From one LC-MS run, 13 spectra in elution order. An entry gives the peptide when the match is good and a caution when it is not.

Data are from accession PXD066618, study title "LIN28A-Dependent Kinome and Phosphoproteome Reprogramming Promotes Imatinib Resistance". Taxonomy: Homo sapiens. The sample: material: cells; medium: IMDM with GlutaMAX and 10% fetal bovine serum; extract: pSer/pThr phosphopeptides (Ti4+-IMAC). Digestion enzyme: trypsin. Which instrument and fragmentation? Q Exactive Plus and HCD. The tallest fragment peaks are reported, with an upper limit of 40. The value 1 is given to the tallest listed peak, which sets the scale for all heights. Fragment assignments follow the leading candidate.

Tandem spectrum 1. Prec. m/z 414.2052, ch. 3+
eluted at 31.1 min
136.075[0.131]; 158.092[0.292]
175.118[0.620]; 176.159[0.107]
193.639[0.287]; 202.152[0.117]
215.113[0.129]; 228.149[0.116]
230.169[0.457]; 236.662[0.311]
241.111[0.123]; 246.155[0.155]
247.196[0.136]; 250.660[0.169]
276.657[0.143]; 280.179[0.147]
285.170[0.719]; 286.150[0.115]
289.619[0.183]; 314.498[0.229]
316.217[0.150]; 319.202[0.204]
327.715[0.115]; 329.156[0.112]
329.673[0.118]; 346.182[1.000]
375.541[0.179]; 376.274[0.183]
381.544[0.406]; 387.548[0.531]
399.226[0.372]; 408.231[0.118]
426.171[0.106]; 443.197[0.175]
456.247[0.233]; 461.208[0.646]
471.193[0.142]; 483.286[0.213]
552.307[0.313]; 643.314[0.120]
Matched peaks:
m/z 175.118: y1
m/z 346.182: y4
m/z 461.208: y5
m/z 193.639: b1++
m/z 250.660: b2++
m/z 158.092: y1-NH3
m/z 215.113: y2-NH3
m/z 329.156: y4-NH3
m/z 443.197: y5-H2O
m/z 643.314: y7-H3PO4
m/z 483.286: b2-NH3
m/z 285.170: b3-H3PO4++
m/z 399.226: b5-H3PO4++
m/z 456.247: b7-H3PO4++
m/z 381.544: p-H3PO4+++
m/z 230.169: intact tag
Best candidate: [+229.1629]-RNS[+79.9663]LDGGGR - 0.99

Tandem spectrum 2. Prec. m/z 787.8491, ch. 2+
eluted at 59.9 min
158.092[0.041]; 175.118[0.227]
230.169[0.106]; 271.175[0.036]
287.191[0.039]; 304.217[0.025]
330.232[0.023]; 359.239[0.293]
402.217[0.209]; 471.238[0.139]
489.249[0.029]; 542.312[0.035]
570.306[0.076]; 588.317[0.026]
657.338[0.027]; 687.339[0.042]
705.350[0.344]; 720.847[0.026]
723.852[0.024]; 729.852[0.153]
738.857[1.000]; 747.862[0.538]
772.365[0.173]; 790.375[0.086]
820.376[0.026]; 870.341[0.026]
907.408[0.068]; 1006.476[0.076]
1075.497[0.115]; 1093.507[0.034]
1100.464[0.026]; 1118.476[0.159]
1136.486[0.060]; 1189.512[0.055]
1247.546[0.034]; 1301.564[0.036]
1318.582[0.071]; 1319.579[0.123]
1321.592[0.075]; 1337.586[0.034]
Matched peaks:
m/z 175.118: y1
m/z 359.239: y3
m/z 705.350: y7
m/z 820.376: y8
m/z 907.408: y9
m/z 1006.476: y10
m/z 287.191: b1
m/z 402.217: b2
m/z 870.341: b6
m/z 158.092: y1-NH3
m/z 271.175: y2-NH3
m/z 687.339: y7-H2O
m/z 1075.497: y11-H3PO4
m/z 471.238: b3-H3PO4
m/z 570.306: b4-H3PO4
m/z 657.338: b5-H3PO4
m/z 772.365: b6-H3PO4
m/z 1118.476: b10-H3PO4
m/z 1189.512: b11-H3PO4
m/z 738.857: p-H3PO4++
m/z 230.169: intact tag
Best candidate: [+229.1629]-GDS[+79.9663]VSDSGSDALR - 0.98

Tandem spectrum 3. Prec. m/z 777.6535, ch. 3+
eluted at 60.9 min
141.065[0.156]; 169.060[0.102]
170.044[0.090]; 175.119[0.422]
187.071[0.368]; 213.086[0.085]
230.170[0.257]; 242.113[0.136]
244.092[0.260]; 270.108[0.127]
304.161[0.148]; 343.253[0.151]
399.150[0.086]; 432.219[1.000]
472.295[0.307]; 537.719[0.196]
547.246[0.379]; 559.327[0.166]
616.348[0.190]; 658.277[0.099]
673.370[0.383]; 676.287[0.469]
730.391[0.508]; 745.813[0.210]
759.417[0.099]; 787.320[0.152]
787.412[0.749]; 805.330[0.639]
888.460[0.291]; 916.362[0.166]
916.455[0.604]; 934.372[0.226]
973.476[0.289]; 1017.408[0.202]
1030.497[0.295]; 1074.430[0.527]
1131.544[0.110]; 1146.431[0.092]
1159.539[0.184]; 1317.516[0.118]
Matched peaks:
m/z 175.119: y1
m/z 304.161: y2
m/z 432.219: y4
m/z 547.246: y5
m/z 676.287: y6
m/z 805.330: y7
m/z 934.372: y8
m/z 343.253: b1
m/z 472.295: b2
m/z 559.327: b3
m/z 616.348: b4
m/z 673.370: b5
m/z 730.391: b6
m/z 787.412: b7
m/z 916.455: b8
m/z 973.476: b9
m/z 1030.497: b10
m/z 1159.539: b11
m/z 658.277: y6-H2O
m/z 787.320: y7-H2O
m/z 916.362: y8-H2O
m/z 1017.408: y9-H3PO4
m/z 1074.430: y10-H3PO4
m/z 537.719: y10-H3PO4++
m/z 1317.516: y13-H3PO4
m/z 759.417: a7
m/z 888.460: a8
m/z 1131.544: a11
m/z 169.060: GE-H2O internal
m/z 187.071: GE internal
m/z 244.092: GGE internal
m/z 230.170: intact tag
Best candidate: [+229.1629]-LESGGGGEGGEGT[+79.9663]EEEDGAER - 0.99

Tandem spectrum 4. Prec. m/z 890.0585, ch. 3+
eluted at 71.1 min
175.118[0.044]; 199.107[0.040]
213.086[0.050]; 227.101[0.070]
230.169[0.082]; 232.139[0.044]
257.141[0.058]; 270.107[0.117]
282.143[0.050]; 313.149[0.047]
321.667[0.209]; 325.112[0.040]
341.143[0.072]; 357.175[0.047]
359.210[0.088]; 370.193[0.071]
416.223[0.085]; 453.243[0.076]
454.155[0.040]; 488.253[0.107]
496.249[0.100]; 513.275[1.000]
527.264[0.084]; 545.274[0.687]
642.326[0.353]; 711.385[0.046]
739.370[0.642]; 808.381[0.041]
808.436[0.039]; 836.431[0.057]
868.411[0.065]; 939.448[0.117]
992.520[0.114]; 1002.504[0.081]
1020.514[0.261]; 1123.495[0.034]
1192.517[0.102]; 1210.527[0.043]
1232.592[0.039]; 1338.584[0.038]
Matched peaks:
m/z 175.118: y1
m/z 232.139: y2
m/z 416.223: y4
m/z 513.275: y5
m/z 257.141: y5++
m/z 868.411: y8
m/z 939.448: y9
m/z 359.210: b1
m/z 488.253: b2
m/z 545.274: b3
m/z 642.326: b4
m/z 836.431: b6
m/z 1020.514: b8
m/z 1232.592: b10
m/z 496.249: y5-NH3
m/z 313.149: y6-NH3++
m/z 1123.495: y11-H3PO4
m/z 1210.527: y12-H3PO4
m/z 1338.584: y14-H3PO4
m/z 527.264: b3-H2O
m/z 1002.504: b8-H2O
m/z 808.436: a6
m/z 992.520: a8
m/z 199.107: EP-CO internal
m/z 213.086: PD internal
m/z 227.101: EP internal
m/z 270.107: PDG internal
m/z 282.143: PPS internal
m/z 341.143: PDGA internal
m/z 230.169: intact tag
Best candidate: [+229.1629]-EEGPPPPSPDGASS[+79.9663]DAEPEPPSGR - 0.70 / [+229.1629]-EEGPPPPSPDGAS[+79.9663]SDAEPEPPSGR - 0.30
Localization is not certain.

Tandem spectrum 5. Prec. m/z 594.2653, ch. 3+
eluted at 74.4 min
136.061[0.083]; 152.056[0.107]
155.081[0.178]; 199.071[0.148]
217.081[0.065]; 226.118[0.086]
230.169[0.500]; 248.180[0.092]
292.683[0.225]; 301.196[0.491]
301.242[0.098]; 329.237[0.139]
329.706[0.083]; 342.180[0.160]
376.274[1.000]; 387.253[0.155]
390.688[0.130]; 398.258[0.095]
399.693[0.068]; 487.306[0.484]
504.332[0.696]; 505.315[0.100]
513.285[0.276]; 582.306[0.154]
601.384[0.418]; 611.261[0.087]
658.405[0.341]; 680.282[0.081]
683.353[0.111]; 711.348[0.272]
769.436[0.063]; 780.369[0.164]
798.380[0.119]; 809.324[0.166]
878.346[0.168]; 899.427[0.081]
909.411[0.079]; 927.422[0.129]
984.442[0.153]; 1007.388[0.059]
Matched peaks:
m/z 376.274: y1
m/z 504.332: y2
m/z 601.384: y3
m/z 301.196: y3++
m/z 658.405: y4
m/z 329.706: y4++
m/z 329.237: b1
m/z 611.261: b3
m/z 487.306: y2-NH3
m/z 292.683: y3-NH3++
m/z 769.436: y5-H2O
m/z 398.258: b2-H3PO4
m/z 513.285: b3-H3PO4
m/z 680.282: b4-H3PO4
m/z 809.324: b5-H3PO4
m/z 301.242: a1
m/z 155.081: GP internal
m/z 199.071: ES-H2O internal
m/z 217.081: ES internal
m/z 226.118: PQ internal
m/z 230.169: intact tag
Best candidate: [+229.1629]-VS[+79.9663]DS[+79.9663]ESEGPQK[+229.1629] - 0.95

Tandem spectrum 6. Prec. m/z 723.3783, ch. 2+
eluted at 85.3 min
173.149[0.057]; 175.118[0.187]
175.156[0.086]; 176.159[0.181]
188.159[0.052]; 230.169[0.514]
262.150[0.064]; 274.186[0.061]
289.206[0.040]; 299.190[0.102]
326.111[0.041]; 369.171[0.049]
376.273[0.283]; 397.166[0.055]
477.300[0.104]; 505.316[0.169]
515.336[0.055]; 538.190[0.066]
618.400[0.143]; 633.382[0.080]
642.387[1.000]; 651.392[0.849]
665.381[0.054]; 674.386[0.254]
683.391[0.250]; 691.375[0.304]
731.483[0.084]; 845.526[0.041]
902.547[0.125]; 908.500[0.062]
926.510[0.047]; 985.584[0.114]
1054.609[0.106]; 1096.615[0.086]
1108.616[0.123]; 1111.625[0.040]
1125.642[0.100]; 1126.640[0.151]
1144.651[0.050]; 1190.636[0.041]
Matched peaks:
m/z 376.273: y1
m/z 505.316: y2
m/z 618.400: y3
m/z 731.483: y4
m/z 845.526: y5
m/z 902.547: y6
m/z 397.166: b1
m/z 985.584: y7-CH4SO
m/z 369.171: a1
m/z 674.386: p-H3PO4++
m/z 691.375: p-CH4SO++
m/z 230.169: intact tag
Best candidate: [+229.1629]-S[+79.9663]M[+15.9949]GNLLEK[+229.1629] - 0.99

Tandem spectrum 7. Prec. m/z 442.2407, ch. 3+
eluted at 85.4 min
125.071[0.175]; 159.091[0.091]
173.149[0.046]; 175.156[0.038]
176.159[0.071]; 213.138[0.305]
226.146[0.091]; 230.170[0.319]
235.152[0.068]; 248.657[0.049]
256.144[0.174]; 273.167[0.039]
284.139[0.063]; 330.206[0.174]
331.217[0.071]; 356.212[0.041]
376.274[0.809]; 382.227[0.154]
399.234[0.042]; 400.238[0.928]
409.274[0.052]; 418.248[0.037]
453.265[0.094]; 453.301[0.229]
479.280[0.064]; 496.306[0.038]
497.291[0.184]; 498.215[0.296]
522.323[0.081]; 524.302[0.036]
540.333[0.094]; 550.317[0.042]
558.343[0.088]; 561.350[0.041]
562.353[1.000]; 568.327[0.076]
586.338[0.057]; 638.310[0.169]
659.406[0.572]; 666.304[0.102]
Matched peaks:
m/z 376.274: y1
m/z 562.353: y2
m/z 659.406: y3
m/z 330.206: y3++
m/z 331.217: b1
m/z 498.215: b2
m/z 666.304: b4
m/z 273.167: y2-NH3++
m/z 400.238: b2-H3PO4
m/z 497.291: b3-H3PO4
m/z 568.327: b4-H3PO4
m/z 638.310: a4
m/z 256.144: PW-CO internal
m/z 284.139: PW internal
m/z 159.091: immonium W
m/z 230.170: intact tag
Best candidate: [+229.1629]-TS[+79.9663]PAPWK[+229.1629] - 0.99

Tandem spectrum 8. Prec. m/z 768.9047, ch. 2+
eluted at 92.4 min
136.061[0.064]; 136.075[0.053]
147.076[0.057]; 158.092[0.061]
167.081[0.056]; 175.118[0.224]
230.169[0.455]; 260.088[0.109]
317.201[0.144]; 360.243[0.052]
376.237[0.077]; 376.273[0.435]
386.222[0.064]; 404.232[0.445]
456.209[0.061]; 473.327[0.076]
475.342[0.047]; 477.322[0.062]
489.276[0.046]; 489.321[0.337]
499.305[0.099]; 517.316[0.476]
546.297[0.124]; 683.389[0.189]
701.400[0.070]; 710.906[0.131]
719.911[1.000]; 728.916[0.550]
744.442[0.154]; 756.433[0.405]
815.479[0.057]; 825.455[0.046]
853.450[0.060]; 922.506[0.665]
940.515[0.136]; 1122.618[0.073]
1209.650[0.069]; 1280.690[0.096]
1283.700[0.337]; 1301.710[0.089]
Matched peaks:
m/z 175.118: y1
m/z 489.276: y5
m/z 546.297: y6
m/z 756.433: y8
m/z 317.201: b1
m/z 404.232: b2
m/z 517.316: b3
m/z 158.092: y1-NH3
m/z 825.455: y9-H3PO4
m/z 922.506: y10-H3PO4
m/z 1122.618: y12-H3PO4
m/z 386.222: b2-H2O
m/z 499.305: b3-H2O
m/z 683.389: b5-H3PO4
m/z 376.237: a2
m/z 489.321: a3
m/z 719.911: p-H3PO4++
m/z 230.169: intact tag
Best candidate: [+229.1629]-SSIPS[+79.9663]PIGGSLGR - 0.99

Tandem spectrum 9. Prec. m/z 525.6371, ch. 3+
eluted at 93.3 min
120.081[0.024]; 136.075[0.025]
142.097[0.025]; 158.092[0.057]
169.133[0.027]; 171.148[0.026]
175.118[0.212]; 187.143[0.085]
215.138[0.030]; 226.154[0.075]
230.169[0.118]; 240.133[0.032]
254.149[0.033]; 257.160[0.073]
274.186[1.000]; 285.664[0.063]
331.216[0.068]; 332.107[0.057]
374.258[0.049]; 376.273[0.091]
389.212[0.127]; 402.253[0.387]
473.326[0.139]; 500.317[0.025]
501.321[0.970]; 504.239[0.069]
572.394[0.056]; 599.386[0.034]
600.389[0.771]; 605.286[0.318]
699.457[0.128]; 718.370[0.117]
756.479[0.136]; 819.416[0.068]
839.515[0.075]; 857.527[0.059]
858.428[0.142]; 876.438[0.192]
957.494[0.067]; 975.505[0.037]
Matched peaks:
m/z 175.118: y1
m/z 274.186: y2
m/z 389.212: y3
m/z 504.239: y4
m/z 605.286: y5
m/z 718.370: y6
m/z 819.416: y7
m/z 876.438: y8
m/z 975.505: y9
m/z 331.216: b1
m/z 402.253: b2
m/z 501.321: b3
m/z 600.389: b4
m/z 699.457: b5
m/z 756.479: b6
m/z 857.527: b7
m/z 158.092: y1-NH3
m/z 257.160: y2-NH3
m/z 858.428: y8-H2O
m/z 957.494: y9-H2O
m/z 839.515: b7-H2O
m/z 374.258: a2
m/z 473.326: a3
m/z 572.394: a4
m/z 187.143: TI-CO internal
m/z 215.138: TI internal
m/z 332.107: TDD internal
m/z 230.169: intact tag
Best candidate: [+229.1629]-TAVVVGTITDDVR - 0.99

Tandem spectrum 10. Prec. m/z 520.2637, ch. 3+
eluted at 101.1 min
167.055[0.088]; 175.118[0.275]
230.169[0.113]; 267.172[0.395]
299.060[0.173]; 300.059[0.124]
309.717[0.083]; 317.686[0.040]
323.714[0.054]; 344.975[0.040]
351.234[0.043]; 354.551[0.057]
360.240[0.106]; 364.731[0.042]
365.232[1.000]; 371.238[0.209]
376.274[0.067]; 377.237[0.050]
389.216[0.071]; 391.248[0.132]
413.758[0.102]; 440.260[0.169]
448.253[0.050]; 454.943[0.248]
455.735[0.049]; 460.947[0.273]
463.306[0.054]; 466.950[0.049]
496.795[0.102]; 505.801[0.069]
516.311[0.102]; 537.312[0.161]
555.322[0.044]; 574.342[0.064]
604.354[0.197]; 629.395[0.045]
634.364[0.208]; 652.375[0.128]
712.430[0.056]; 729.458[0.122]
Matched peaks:
m/z 175.118: y1
m/z 371.238: y3
m/z 377.237: b1
m/z 267.172: b2++
m/z 323.714: b3++
m/z 440.260: y4-H3PO4
m/z 537.312: y5-H3PO4
m/z 634.364: y6-H3PO4
m/z 317.686: y6-H3PO4++
m/z 516.311: b2-NH3
m/z 629.395: b3-NH3
m/z 729.458: b4-H3PO4
m/z 365.232: b4-H3PO4++
m/z 413.758: b5-H3PO4++
m/z 230.169: intact tag
Best candidate: [+229.1629]-FRLT[+79.9663]PPS[+79.9663]PVR - 0.99

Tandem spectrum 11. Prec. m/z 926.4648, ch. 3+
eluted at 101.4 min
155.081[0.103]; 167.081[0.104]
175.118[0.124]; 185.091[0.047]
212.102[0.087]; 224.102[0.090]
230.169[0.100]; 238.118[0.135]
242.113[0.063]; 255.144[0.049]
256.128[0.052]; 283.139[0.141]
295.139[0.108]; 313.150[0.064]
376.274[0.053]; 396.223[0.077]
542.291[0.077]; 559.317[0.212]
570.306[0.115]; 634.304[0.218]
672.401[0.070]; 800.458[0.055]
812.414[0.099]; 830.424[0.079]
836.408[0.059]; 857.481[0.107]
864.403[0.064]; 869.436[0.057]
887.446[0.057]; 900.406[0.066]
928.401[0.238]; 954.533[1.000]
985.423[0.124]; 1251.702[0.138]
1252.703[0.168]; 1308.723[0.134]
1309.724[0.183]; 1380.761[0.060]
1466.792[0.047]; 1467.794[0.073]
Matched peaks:
m/z 175.118: y1
m/z 559.317: y5
m/z 672.401: y6
m/z 800.458: y8
m/z 857.481: y9
m/z 954.533: y10
m/z 1251.702: y13
m/z 1308.723: y14
m/z 1466.792: y16
m/z 928.401: b6
m/z 985.423: b7
m/z 542.291: y5-NH3
m/z 634.304: b4-H3PO4
m/z 830.424: b6-H3PO4
m/z 864.403: b6-CH4SO
m/z 887.446: b7-H3PO4
m/z 900.406: a6
m/z 155.081: GP internal
m/z 167.081: PS-H2O internal
m/z 185.091: PS internal
m/z 212.102: GPG internal
m/z 224.102: GPS-H2O internal
m/z 238.118: PGT-H2O internal
m/z 242.113: GPS internal
m/z 256.128: PGT internal
m/z 283.139: PGGA internal
m/z 313.150: GPGT internal
m/z 396.223: PGGAL internal
m/z 230.169: intact tag
m/z 1252.703: y13 13C
m/z 1309.724: y14 13C
m/z 1467.794: y16 13C
Best candidate: [+229.1629]-M[+15.9949]TSS[+79.9663]PVGPGTASAGPSLPGGALPTSVR - 0.65 / [+229.1629]-M[+15.9949]TS[+79.9663]SPVGPGTASAGPSLPGGALPTSVR - 0.15 / [+229.1629]-M[+15.9949]T[+79.9663]SSPVGPGTASAGPSLPGGALPTSVR - 0.05
Localization is not certain.

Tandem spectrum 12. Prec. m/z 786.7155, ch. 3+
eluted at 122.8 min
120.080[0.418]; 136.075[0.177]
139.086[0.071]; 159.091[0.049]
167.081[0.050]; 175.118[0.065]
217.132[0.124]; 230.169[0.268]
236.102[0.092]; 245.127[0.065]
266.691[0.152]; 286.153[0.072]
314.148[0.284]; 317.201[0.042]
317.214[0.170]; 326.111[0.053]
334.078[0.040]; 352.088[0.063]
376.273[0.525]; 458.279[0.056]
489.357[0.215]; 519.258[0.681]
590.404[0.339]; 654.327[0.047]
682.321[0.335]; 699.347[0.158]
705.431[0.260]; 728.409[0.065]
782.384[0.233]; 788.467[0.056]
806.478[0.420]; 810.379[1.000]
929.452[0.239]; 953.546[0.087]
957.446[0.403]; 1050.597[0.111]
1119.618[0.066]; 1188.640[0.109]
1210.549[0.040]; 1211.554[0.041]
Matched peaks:
m/z 376.273: y1
m/z 489.357: y2
m/z 590.404: y3
m/z 705.431: y4
m/z 806.478: y5
m/z 953.546: y6
m/z 1050.597: y7
m/z 317.201: b1
m/z 519.258: b3
m/z 682.321: b4
m/z 810.379: b5
m/z 957.446: b6
m/z 788.467: y5-H2O
m/z 1119.618: y8-H3PO4
m/z 1210.549: b9-H3PO4
m/z 654.327: a4
m/z 782.384: a5
m/z 929.452: a6
m/z 217.132: FP-CO internal
m/z 245.127: FP internal
m/z 334.078: PSS[+79.9663]-H2O internal
m/z 352.088: PSS[+79.9663] internal
m/z 120.080: immonium F
m/z 136.075: immonium Y
m/z 230.169: intact tag
m/z 1211.554: b9-H3PO4 13C
Best candidate: [+229.1629]-SSDYQFPSS[+79.9663]PFTDTLK[+229.1629] - 0.90 / [+229.1629]-SSDYQFPS[+79.9663]SPFTDTLK[+229.1629] - 0.10
Localization is not certain.

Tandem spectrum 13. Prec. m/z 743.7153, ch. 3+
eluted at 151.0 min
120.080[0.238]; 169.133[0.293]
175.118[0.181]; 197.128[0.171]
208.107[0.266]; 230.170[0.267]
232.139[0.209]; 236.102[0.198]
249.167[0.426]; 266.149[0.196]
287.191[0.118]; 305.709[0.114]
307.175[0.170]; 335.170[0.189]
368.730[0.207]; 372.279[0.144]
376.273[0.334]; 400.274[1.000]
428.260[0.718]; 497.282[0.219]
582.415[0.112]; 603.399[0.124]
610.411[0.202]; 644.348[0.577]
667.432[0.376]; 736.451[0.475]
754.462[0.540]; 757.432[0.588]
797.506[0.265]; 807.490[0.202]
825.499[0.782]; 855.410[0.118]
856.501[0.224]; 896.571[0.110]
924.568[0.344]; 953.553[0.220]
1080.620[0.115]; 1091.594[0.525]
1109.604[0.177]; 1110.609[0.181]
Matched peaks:
m/z 175.118: y1
m/z 232.139: y2
m/z 428.260: y4
m/z 855.410: y7
m/z 287.191: b1
m/z 400.274: b2
m/z 610.411: b4
m/z 667.432: b5
m/z 754.462: b6
m/z 825.499: b7
m/z 924.568: b8
m/z 497.282: y5-H3PO4
m/z 644.348: y6-H3PO4
m/z 757.432: y7-H3PO4
m/z 856.501: y8-H3PO4
m/z 953.553: y9-H3PO4
m/z 736.451: b6-H2O
m/z 807.490: b7-H2O
m/z 1080.620: b10-H3PO4
m/z 372.279: a2
m/z 582.415: a4
m/z 797.506: a7
m/z 896.571: a8
m/z 169.133: PV-CO internal
m/z 197.128: PV internal
m/z 120.080: immonium F
m/z 230.170: intact tag
Best candidate: [+229.1629]-GLPLGSAVSS[+79.9663]PVLFS[+79.9663]PVGR - 0.80 / [+229.1629]-GLPLGSAVS[+79.9663]SPVLFS[+79.9663]PVGR - 0.20
Localization is not certain.